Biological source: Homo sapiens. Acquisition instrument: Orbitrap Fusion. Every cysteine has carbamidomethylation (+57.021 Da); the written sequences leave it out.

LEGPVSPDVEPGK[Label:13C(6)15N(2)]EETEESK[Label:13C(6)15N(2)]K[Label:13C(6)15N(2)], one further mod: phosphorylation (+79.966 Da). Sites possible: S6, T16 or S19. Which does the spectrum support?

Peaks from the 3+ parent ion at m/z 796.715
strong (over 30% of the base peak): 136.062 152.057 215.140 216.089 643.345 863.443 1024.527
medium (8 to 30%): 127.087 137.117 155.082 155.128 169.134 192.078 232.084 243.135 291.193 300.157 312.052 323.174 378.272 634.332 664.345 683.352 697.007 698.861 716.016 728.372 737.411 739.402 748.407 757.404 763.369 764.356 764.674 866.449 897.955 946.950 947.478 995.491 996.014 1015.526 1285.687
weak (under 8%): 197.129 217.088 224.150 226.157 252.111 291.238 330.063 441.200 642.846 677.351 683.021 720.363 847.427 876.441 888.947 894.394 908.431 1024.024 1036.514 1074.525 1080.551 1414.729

Checked against y11++ at 643.345, y15++ at 863.443 and y11 at 1285.687: S6 fits, no fit for T16. Checked against y11++ at 643.345, y15++ at 863.443 and y11 at 1285.687: S6 fits, no fit for S19. The site is S6: LEGPVS[Phospho]PDVEPGK[Label:13C(6)15N(2)]EETEESK[Label:13C(6)15N(2)]K[Label:13C(6)15N(2)].

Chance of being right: 0.99
Labelled peaks:
  155.128 y1 +K[Label:13C(6)15N(2)]
  291.238 y2 +K[Label:13C(6)15N(2)]
  378.272 y3 +S
  737.411 y6 +TEE
  866.449 y7 +E
  995.491 y8 +E
  1285.687 y11 +PGK[Label:13C(6)15N(2)]
  643.345 y11++
  1414.729 y12 +E
  757.404 y13++ +V
  863.443 y15++ +PD
  946.950 y16++ +S[Phospho]
  697.007 y18+++ +PV
  716.016 y19+++ +G
  243.135 b2 +LE
  300.157 b3 +G
  137.117 y1-H2O
  634.332 y11-H2O++
  698.861 y12-H2O++
  748.407 y13-H2O++
  897.955 y16-H3PO4++
  947.478 y17-H3PO4++
  996.014 y18-H3PO4++
  1036.514 y18-NH3++
  1024.527 y19-H3PO4++
  876.441 b9-H3PO4
  215.140 a2
  127.087 int. GP-CO
  155.082 int. GP
  169.134 int. PV-CO
  197.129 int. PV
  217.088 int. ES
  224.150 int. SK[Label:13C(6)15N(2)]
  291.193 int. PGK[Label:13C(6)15N(2)]
  441.200 int. PDVE